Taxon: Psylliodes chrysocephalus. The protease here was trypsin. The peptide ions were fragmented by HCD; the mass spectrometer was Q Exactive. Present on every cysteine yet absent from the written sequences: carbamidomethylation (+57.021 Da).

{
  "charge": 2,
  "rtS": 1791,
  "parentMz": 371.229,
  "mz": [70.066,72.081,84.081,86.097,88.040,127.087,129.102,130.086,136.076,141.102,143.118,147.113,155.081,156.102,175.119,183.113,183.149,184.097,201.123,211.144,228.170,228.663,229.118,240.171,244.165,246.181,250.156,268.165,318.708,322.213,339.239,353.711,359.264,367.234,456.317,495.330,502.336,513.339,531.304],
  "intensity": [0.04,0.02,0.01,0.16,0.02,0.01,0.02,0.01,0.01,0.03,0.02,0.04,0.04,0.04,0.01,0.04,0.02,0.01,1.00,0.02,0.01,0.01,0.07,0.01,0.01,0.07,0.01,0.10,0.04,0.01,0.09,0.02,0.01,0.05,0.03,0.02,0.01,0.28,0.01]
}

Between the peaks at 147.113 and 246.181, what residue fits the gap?
Subtraction gives 99.068, which matches the residue mass of valine (V) (99.068).

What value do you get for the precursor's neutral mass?
Mass (neutral) 740.443 Da, computed as (m/z − 1.00728) × 2.

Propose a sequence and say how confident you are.
DIGPLVK
ID confidence: 95%

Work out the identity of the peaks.
y1 147.113
y2 246.181
y3 359.264
y4 456.317
y4^2 228.663
y5 513.339
b2 229.118
y1-18 129.102
y1-17 130.086
y2-18 228.170
a1 88.040
a2 201.123
int. GP-28 127.087
int. GP 155.081
int. PL-28 183.149
int. PL 211.144
int. IGP 268.165
int. GPLV 367.234
P immonium 70.066
V immonium 72.081
K-17 immonium 84.081
L/I immonium 86.097